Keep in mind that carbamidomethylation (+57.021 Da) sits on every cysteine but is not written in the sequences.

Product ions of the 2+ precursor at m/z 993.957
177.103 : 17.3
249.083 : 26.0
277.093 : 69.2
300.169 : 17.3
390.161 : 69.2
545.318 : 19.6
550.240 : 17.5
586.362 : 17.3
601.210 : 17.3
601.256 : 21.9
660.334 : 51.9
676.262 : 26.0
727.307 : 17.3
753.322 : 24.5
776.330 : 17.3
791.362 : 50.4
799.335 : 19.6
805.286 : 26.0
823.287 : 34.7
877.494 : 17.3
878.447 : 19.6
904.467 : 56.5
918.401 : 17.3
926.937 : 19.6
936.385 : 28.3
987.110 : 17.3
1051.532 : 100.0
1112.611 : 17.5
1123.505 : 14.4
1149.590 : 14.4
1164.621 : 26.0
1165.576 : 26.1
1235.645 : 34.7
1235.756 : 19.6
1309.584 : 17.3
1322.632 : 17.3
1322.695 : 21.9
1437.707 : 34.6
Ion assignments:
545.318,y4
660.334,y5 +D
791.362,y6 +M
904.467,y7 +L
1051.532,y8 +F
1164.621,y9 +I
1235.645,y10 +A
1322.695,y11 +S
1437.707,y12 +D
277.093,b2 +M[Oxidation]E
390.161,b3 +L
823.287,b7
936.385,b8 +I
805.286,b7-H2O
918.401,b8-H2O
1309.584,b11-H2O
249.083,a2
Suggested sequence: M[Oxidation]ELCDSAIFLMDQELR, 0.99
Modified residues: oxidation on M1
Elemental formula: C83H135N21O29S3
Calculated mass: 1985.8897 Da
Bonds covered: 11 of 15
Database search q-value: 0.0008
Observed mass: 1985.899 Da

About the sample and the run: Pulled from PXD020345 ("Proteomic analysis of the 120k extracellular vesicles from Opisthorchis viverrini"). The sample derives from Opisthorchis viverrini. Vesicles from adult fluke culture medium purified by ultracentrifugation and an iodixanol gradient; trypsin shaving, sonication cargo release, Triton/SDS membrane solubilisation; in-gel digestion (5 slices); Eksigent nanoLC C18, TripleTOF 6600, positive mode, information-dependent acquisition. Recorded for this sample: material: 120k extracellular vesicles from adult worm excretory/secretory products; medium: RPMI 1640 with 1% glucose; extract: intravesicular cargo proteins (sonication release); fraction: gel slice 5. Enzyme used for proteolysis: trypsin. The instrument used was TripleTOF 6600.